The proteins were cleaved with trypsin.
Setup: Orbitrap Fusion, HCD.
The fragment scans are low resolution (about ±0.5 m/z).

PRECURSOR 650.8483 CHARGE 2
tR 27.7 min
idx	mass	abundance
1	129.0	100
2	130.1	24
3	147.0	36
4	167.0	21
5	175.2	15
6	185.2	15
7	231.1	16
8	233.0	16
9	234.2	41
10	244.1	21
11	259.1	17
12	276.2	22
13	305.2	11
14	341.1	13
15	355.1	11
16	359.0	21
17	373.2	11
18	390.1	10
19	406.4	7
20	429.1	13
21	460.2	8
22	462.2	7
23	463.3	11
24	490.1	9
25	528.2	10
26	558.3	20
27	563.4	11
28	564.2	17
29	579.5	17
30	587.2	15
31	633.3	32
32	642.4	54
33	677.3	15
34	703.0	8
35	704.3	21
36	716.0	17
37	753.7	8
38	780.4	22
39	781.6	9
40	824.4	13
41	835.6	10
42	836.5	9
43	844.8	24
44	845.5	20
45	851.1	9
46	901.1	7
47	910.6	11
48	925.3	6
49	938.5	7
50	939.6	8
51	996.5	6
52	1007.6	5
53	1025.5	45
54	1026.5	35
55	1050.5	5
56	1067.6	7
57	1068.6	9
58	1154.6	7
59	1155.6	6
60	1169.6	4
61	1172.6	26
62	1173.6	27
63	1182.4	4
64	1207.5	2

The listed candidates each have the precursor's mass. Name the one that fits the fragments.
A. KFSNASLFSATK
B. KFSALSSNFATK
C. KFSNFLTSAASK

C

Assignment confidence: very strong
Marked peaks: {"y1": 147.0, "y2": 234.2, "y3": 305.2, "y5": 463.3, "y6": 564.2, "y7": 677.3, "y8": 824.4, "y9": 938.5, "y10": 1025.5, "y11": 1172.6, "b2": 276.2, "b8": 925.3, "b9": 996.5, "b10": 1067.6, "y1-H2O": 129.0, "y10-H2O": 1007.6, "b2-NH3": 259.1, "b4-NH3": 460.2, "b10-NH3": 1050.5, "y10 13C": 1026.5}